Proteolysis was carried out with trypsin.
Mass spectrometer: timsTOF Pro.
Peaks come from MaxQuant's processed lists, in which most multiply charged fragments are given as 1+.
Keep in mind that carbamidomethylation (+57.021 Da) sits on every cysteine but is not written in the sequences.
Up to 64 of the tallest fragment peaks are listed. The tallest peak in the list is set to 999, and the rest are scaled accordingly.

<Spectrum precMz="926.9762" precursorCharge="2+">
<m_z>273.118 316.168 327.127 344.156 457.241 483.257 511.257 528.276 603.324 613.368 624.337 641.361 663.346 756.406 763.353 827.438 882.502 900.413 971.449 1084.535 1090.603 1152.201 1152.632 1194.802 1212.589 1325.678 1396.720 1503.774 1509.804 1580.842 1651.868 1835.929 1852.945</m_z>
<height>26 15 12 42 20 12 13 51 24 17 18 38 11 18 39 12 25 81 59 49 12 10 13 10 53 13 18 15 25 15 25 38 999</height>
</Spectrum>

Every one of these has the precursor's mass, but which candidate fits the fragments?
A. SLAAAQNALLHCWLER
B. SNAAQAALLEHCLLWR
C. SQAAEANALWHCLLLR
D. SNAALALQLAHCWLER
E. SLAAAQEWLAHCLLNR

Candidate D, SNAALALQLAHCWLER.

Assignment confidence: near certain, 99%
Assigned peaks: 603.324: y4, 763.353: y5 +C, 900.413: y6 +H, 971.449: y7 +A, 1084.535: y8 +L, 1212.589: y9 +Q, 1325.678: y10 +L, 663.346: y10^2+, 1396.720: y11 +A, 1509.804: y12 +L, 1580.842: y13 +A, 1651.868: y14 +A, 273.118: b3 +SNA, 344.156: b4 +A, 457.241: b5 +L, 528.276: b6 +A, 641.361: b7 +L, 882.502: b9 +QL, 1090.603: b11 +AH, 327.127: b4-NH3, 511.257: b6-NH3, 624.337: b7-NH3, 613.368: a7, 1852.945: precursor